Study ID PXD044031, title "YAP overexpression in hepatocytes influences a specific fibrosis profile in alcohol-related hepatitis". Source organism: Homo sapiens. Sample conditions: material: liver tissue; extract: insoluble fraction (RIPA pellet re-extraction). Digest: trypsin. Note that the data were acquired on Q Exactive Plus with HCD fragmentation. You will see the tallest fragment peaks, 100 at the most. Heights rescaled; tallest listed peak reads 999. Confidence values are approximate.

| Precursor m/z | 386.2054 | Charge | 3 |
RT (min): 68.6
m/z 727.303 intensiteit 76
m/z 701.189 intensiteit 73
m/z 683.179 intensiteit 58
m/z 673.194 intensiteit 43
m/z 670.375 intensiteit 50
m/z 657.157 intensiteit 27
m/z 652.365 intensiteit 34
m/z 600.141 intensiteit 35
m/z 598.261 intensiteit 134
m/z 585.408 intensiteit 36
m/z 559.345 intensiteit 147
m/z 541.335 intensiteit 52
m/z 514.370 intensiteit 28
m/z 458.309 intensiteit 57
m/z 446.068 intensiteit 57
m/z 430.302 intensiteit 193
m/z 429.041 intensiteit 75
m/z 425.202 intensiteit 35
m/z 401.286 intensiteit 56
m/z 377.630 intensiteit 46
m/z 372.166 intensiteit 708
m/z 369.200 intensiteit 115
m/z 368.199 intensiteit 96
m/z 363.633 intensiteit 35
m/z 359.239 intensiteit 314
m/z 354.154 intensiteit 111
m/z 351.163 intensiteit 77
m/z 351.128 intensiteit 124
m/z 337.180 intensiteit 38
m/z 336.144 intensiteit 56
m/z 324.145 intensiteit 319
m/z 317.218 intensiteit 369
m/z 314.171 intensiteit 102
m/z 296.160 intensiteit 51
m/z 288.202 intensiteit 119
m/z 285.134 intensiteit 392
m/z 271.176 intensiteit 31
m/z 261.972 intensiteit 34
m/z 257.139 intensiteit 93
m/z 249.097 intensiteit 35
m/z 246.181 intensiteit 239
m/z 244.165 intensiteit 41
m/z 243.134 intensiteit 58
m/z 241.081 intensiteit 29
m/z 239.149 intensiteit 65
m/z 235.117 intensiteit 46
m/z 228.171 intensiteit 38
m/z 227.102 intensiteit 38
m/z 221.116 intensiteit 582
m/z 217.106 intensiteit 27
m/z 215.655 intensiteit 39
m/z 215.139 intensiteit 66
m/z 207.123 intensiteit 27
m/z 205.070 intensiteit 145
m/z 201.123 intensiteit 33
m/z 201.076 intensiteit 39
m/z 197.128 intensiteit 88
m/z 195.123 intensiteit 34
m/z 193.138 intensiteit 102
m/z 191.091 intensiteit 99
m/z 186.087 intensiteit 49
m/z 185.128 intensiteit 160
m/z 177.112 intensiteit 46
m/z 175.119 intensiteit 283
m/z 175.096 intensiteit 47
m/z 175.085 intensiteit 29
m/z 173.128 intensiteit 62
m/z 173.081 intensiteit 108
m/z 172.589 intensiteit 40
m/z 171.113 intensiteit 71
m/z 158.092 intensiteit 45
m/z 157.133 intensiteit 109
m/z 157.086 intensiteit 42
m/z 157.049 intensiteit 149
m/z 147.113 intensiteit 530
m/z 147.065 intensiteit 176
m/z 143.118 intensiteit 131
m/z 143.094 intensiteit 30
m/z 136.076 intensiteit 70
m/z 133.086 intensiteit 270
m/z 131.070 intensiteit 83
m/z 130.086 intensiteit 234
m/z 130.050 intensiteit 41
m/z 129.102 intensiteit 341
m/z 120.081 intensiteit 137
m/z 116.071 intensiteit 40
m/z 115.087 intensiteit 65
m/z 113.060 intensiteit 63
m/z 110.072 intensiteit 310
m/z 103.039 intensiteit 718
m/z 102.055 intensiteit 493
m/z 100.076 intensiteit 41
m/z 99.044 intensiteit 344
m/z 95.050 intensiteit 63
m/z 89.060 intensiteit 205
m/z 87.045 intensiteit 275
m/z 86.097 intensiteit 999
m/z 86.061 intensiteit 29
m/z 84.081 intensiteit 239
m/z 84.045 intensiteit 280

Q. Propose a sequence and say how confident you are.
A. HFSPEEIAVK - very high

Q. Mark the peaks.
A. y1 at 147.113 | y2 at 246.181 | y3 at 317.218 | y4 at 430.302 | y4^2 at 215.655 | y5 at 559.345 | b2 at 285.134 | b3 at 372.166 | b5 at 598.261 | b6 at 727.303 | y1-H2O at 129.102 | y1-NH3 at 130.086 | y2-H2O at 228.171 | y5-H2O at 541.335 | y6-H2O at 670.375 | b3-H2O at 354.154 | a2 at 257.139 | internal EIA-H2O at 296.160 | internal EIA at 314.171 | imm(E-H2O) at 84.045 | imm(K-NH3) at 84.081 | imm(L/I) at 86.097 | imm(E) at 102.055 | imm(H) at 110.072 | imm(F) at 120.081

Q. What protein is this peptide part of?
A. Heat shock protein beta-6 (HSPB6, O14558), residues 82 to 91.